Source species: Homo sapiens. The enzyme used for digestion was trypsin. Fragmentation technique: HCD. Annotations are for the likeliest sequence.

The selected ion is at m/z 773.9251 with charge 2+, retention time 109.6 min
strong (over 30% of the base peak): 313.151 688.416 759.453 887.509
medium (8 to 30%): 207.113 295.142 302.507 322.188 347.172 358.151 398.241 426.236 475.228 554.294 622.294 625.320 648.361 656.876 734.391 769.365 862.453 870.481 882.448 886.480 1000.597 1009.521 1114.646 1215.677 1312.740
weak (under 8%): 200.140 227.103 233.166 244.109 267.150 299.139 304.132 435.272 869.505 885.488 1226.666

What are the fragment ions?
[(887.509, "y8"), (688.416, "y6"), (759.453, "y7"), (313.151, "PTN internal"), (1114.646, "y10"), (1000.597, "y9"), (1312.740, "y12"), (207.113, "a2"), (295.142, "PTN-H2O internal"), (1215.677, "y11"), (426.236, "PTNI internal"), (656.876, "y12²⁺"), (870.481, "y8-NH3"), (1009.521, "b10-H2O"), (554.294, "PTNIQ internal"), (322.188, "y2"), (648.361, "y12-NH3²⁺")]

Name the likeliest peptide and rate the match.
SFPTNIQAPAVVFR (confidence 0.99)

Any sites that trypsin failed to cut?
Zero missed sites.